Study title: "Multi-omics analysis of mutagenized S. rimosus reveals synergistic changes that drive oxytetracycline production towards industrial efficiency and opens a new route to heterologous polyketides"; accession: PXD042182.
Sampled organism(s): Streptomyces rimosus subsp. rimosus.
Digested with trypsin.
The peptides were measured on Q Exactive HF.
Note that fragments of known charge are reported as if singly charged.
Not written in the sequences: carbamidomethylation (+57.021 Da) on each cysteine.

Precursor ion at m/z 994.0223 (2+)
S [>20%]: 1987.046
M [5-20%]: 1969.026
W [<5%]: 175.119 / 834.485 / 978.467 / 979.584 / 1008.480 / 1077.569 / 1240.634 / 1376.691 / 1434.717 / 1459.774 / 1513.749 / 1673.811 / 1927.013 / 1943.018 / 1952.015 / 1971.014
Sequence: LREEFGFEGTPIHISVR
How sure: fairly high, 90%
Modified residues: none; Monoisotopic mass: 1986.0323 Da; Mass error: -1.1 ppm; Intensity explained: 81%; Backbone bonds with an ion: 5 of 16; Protein match: GTPase Der (der, A0ABY3ZAF7); Position in protein: 461-477; Neutral mass: 1986.030 Da
Fragment matches:
y1 +R: 175.119
y13: 1459.774
b8: 1008.480
b12: 1376.691
b13 +H: 1513.749
precursor: 1987.046